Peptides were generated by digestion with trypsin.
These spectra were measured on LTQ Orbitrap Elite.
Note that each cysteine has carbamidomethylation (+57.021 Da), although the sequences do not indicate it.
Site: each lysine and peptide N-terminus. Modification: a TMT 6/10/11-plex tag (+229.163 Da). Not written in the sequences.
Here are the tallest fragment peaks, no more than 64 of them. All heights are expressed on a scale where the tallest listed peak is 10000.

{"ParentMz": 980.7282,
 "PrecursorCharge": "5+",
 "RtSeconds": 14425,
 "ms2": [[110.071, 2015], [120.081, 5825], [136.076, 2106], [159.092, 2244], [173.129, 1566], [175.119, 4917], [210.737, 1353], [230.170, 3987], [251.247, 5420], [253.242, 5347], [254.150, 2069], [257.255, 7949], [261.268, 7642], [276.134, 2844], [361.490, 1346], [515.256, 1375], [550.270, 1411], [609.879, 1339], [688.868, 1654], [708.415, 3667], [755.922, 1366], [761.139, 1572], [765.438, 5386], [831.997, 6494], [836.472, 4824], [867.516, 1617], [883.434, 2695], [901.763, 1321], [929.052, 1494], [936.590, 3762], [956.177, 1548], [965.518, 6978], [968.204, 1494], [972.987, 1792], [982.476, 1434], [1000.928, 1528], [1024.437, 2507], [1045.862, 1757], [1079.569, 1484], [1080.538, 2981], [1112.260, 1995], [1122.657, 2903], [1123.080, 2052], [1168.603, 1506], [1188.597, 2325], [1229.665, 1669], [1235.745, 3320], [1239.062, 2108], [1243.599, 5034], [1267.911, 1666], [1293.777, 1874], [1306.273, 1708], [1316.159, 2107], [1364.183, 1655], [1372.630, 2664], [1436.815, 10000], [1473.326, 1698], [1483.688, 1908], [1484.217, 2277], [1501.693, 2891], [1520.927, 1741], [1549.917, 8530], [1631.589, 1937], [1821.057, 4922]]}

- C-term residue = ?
  Arginine [R].

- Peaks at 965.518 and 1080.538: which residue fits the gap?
  It works out to 115.020, which fits aspartate (D) (residue mass 115.027).

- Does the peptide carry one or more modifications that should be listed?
  Modifications to report: none.

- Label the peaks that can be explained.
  {"y(1)+ +R": 175.119, "y(6)+": 708.415, "y(7)+ +G": 765.438, "y(8)+ +A": 836.472, "y(9)+ +E": 965.518, "y(10)+ +D": 1080.538, "y(11)+ +Y": 1243.599, "y(12)+ +E": 1372.630, "y(15)++ +SKQ": 972.987, "y(20)++": 1316.159, "b(4)+": 936.590, "b(5)+ +W": 1122.657, "b(6)+ +I": 1235.745, "b(9)+ +GGS": 1436.815, "b(10)+ +I": 1549.917, "b(11)++ +L": 831.997, "b(12)++ +A": 867.516, "b(13)+ +S": 1821.057, "y(4)-NH3++": 254.150, "y(13)-NH3+": 1483.688, "b(6)-NH3++": 609.879, "internal-FQ": 276.134, "imm H": 110.071, "imm F": 120.081, "imm Y": 136.076, "imm W": 159.092, "intact tag": 230.170}

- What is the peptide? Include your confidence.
  KYSVWIGGSILASLSTFQQMWISKQEYDEAGPSIVHR
Match confidence: 99%

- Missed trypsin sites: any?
  The number of missed sites is 2: after K1 and K24.